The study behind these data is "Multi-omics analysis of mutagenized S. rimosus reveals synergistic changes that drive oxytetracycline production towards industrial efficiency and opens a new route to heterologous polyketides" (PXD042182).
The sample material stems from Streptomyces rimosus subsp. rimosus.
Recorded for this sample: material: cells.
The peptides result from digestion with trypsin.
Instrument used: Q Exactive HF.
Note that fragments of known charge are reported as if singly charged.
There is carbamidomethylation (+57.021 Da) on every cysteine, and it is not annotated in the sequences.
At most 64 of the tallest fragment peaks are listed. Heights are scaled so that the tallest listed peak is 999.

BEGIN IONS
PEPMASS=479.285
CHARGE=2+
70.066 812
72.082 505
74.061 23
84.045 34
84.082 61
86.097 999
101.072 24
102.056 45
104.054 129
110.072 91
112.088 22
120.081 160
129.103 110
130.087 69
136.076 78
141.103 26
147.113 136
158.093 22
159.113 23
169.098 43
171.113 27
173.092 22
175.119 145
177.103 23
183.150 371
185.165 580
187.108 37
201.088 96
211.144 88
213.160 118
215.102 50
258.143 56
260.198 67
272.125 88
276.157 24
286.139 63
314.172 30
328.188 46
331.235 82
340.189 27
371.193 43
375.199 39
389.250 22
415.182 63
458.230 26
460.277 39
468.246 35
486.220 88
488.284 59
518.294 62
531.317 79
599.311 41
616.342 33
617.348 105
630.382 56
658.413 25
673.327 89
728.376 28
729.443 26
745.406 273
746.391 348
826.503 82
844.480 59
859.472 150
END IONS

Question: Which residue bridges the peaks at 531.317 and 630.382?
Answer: It works out to 99.065, which fits valine (V) (residue mass 99.068).

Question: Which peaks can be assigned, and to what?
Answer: 147.113 y1, 260.198 y2, 331.235 y3, 460.277 y4, 531.317 y5, 630.382 y6, 745.406 y7, 844.480 y8, 213.160 b2, 328.188 b3, 129.103 y1-H2O, 130.087 y1-NH3, 185.165 a2, 171.113 int(VA), 173.092 int(AE-CO), 187.108 int(VD-CO), 201.088 int(AE), 215.102 int(VD), 272.125 int(AEA), 286.139 int(DVA), 314.172 int(VDV), 371.193 int(VAEA), 415.182 int(DVAE), 72.082 imm. V, 84.045 imm. E-H2O, 84.082 imm. K-NH3, 86.097 imm. L/I, 102.056 imm. E

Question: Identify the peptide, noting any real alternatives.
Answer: LVDVAEALK 99%

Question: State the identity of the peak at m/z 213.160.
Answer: It is b2 at m/z 213.160: the first 2 residues (LV), charge 1+.

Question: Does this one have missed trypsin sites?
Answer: Zero.

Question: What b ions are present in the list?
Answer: b2 and b3.